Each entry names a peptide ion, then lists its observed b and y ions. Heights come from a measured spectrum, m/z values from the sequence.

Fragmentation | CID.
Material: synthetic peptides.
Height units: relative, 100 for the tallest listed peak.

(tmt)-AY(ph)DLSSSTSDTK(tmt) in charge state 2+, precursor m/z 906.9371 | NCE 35
301.2073 3 (b1), 376.2757 10 (y1), 434.2347 1 (y6^2), 477.3234 55 (y2), 544.2370 4 (b2), 592.3503 5 (y3), 659.2639 52 (b3), 679.3824 8 (y4), 756.8370 1 (y11^2), 772.3480 13 (b4)
780.4301 9 (y5), 859.3800 33 (b5), 867.4621 100 (y6), 946.4120 2 (b6), 954.4941 7 (y7), 1041.5261 11 (y8), 1154.6102 23 (y9), 1269.6372 1 (y10), 1336.5508 18 (b10)

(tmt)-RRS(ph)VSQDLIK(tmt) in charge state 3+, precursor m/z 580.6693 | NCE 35
271.6898 3 (b2^2), 355.1890 2 (b3^2), 376.2757 12 (y1), 386.2713 2 (b1), 404.7232 2 (b4^2), 448.2393 2 (b5^2), 489.3598 12 (y2), 512.2686 9 (b6^2), 516.3185 2 (y7^2), 542.3724 100 (b2)
569.7820 19 (b7^2), 602.4438 28 (y3), 626.3240 11 (b8^2), 677.8683 1 (y9^2), 682.8661 5 (b9^2), 717.4708 5 (y4), 845.5294 3 (y5), 932.5614 2 (y6), 1031.6299 1 (y7)

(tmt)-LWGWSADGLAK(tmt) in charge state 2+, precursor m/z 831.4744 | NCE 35
343.2543 19 (b1), 376.2757 14 (y1), 445.7609 1 (y7^2), 447.3128 14 (y2), 529.3336 16 (b2), 560.3969 4 (y3), 586.3550 18 (b3), 617.4184 100 (y4), 660.3509 1 (y10^2), 732.4453 15 (y5)
772.4344 20 (b4), 803.4824 13 (y6), 859.4664 12 (b5), 890.5145 30 (y7), 930.5035 7 (b6), 1045.5304 95 (b7), 1076.5938 13 (y8), 1102.5519 7 (b8), 1133.6152 35 (y9), 1215.6360 13 (b9)
1286.6731 12 (b10), 1319.6946 35 (y10)

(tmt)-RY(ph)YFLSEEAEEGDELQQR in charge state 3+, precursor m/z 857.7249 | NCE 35
272.6637 2 (y4^2), 303.1775 4 (y2), 315.1541 5 (b2^2), 386.2713 3 (b1), 396.6858 3 (b3^2), 423.2092 1 (y7^2), 431.2361 11 (y3), 470.2200 10 (b4^2), 487.7305 8 (y8^2), 526.7620 16 (b5^2)
544.3202 16 (y4), 552.2518 4 (y9^2), 570.2780 45 (b6^2), 587.7704 15 (y10^2), 629.3010 9 (b2), 634.7993 27 (b7^2), 652.2917 12 (y11^2), 673.3628 29 (y5), 699.3206 85 (b8^2), 716.8130 14 (y12^2)
734.8392 41 (b9^2), 760.3290 9 (y13^2), 788.3897 41 (y6), 792.3643 29 (b3), 799.3605 63 (b10^2), 816.8710 43 (y14^2), 845.4112 100 (y7), 863.8818 10 (b11^2), 890.4052 5 (y15^2), 892.3925 22 (b12^2)
939.4327 17 (b4), 949.9060 43 (b13^2), 971.9369 9 (y16^2), 974.4537 39 (y8), 1014.4273 33 (b14^2), 1052.5168 21 (b5), 1070.9694 44 (b15^2), 1093.4517 4 (y17^2), 1103.4963 32 (y9), 1134.9987 18 (b16^2)
1139.5488 8 (b6), 1174.5334 32 (y10), 1199.0280 27 (b17^2), 1268.5914 10 (b7), 1303.5760 5 (y11), 1397.6340 9 (b8), 1432.6187 2 (y12), 1468.6711 4 (b9), 1519.6506 2 (y13), 1597.7137 2 (b10)
1632.7347 1 (y14)

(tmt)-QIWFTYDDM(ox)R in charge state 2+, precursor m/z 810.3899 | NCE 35
322.1544 27 (y2), 358.2288 15 (b1), 437.1813 9 (y3), 471.3128 15 (b2), 657.3922 16 (b3), 715.2715 2 (y5), 905.5082 9 (b5), 963.3876 7 (y7), 1068.5715 4 (b6), 1149.4669 10 (y8)
1183.5985 34 (b7), 1262.5510 8 (y9), 1298.6255 100 (b8), 1445.6609 2 (b9)

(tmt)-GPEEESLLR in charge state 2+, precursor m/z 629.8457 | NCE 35
287.1917 17 (b1), 288.2030 4 (y2), 384.2444 7 (b2), 401.2871 4 (y3), 486.7535 4 (y8^2), 488.3191 100 (y4), 513.2870 61 (b3), 617.3617 54 (y5), 642.3297 54 (b4), 746.4043 53 (y6)
771.3722 96 (b5), 858.4042 55 (b6), 875.4469 5 (y7), 971.4883 87 (b7), 972.4996 55 (y8), 1084.5724 74 (b8)

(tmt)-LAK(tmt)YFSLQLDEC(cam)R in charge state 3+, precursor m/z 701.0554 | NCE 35
335.1496 23 (y2), 343.2543 6 (b1), 386.2783 7 (b3^2), 414.2914 3 (b2), 464.1922 29 (y3), 467.8099 11 (b4^2), 541.3442 18 (b5^2), 579.2191 4 (y4), 584.2768 1 (y9^2), 584.8602 18 (b6^2)
641.4022 14 (b7^2), 665.8085 2 (y10^2), 692.3032 6 (y5), 705.4315 15 (b8^2), 761.9735 7 (b9^2), 771.5493 1 (b3), 819.4870 100 (b10^2), 820.3618 24 (y6), 844.4374 5 (y11^2), 879.9559 15 (y12^2)
884.0083 47 (b11^2), 933.4459 4 (y7), 934.6126 3 (b4), 964.0236 5 (b12^2), 1020.4778 7 (y8), 1167.5463 3 (y9), 1168.7130 3 (b6), 1330.6096 2 (y10)

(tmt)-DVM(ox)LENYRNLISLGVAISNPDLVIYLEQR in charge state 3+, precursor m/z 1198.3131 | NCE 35
444.2656 4 (b2), 545.3042 9 (y4), 690.8426 4 (b9^2), 708.3675 13 (y5), 747.3846 9 (b10^2), 803.9266 13 (b11^2), 821.4516 17 (y6), 833.4276 9 (b5), 847.4427 13 (b12^2), 920.5200 13 (y7)
932.4954 30 (b14^2), 947.4705 4 (b6), 950.5306 26 (y17^2), 982.0297 43 (b15^2), 1017.5482 100 (b16^2), 1033.6040 48 (y8), 1050.5886 4 (y19^2), 1074.0902 61 (b17^2), 1107.1306 13 (y20^2), 1117.6062 43 (b18^2)
1148.6310 9 (y9), 1164.1521 9 (y21^2), 1174.6277 65 (b19^2), 1223.1541 9 (b20^2), 1245.6837 91 (y10), 1266.6350 4 (b8), 1280.6676 30 (b21^2), 1323.7344 9 (y23^2), 1337.2096 9 (b22^2), 1359.7267 30 (y11)
1380.6779 26 (b9), 1386.7438 26 (b23^2), 1443.2859 26 (b24^2), 1445.2771 4 (y25^2), 1446.7587 78 (y12), 1493.7620 4 (b10), 1524.8175 13 (b25^2), 1559.8428 35 (y13), 1575.3368 13 (y27^2), 1581.3595 4 (b26^2)
1606.8461 9 (b11), 1624.8710 22 (y28^2), 1630.8799 35 (y14), 1645.8809 26 (b27^2), 1709.9102 4 (b28^2), 1729.9484 4 (y15), 1786.9697 13 (y16), 1806.9622 9 (b13), 1900.0538 4 (y17), 1963.0520 4 (b15)
1987.0858 4 (y18)

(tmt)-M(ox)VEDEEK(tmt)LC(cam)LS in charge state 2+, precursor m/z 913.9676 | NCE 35
377.2056 7 (b1), 476.2740 4 (b2), 605.3166 10 (b3), 668.3470 25 (b7^2), 676.3343 1 (y9^2), 720.3436 38 (b4), 724.8890 44 (b8^2), 725.8685 6 (y10^2), 804.9043 49 (b9^2), 849.5065 52 (y5)
861.4464 100 (b10^2), 978.5491 26 (y6), 1107.5917 68 (y7), 1222.6187 25 (y8), 1335.6866 2 (b7), 1351.6613 12 (y9), 1448.7708 4 (b8), 1450.7297 17 (y10), 1608.8014 4 (b9)

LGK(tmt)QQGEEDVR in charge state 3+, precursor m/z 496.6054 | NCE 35
175.1190 3 (y1), 274.1874 47 (y2), 328.7183 4 (b4^2), 389.2143 1 (y3), 392.7476 8 (b5^2), 416.6934 1 (y7^2), 421.2583 1 (b6^2), 480.7227 2 (y8^2), 485.7796 5 (b7^2), 518.2569 2 (y4)
528.3707 4 (b3), 607.8144 100 (b9^2), 647.2995 2 (y5), 656.4293 2 (b4), 657.3486 2 (b10^2), 659.3516 1 (y9^2), 687.8624 2 (y10^2), 704.3210 13 (y6), 832.3795 2 (y7)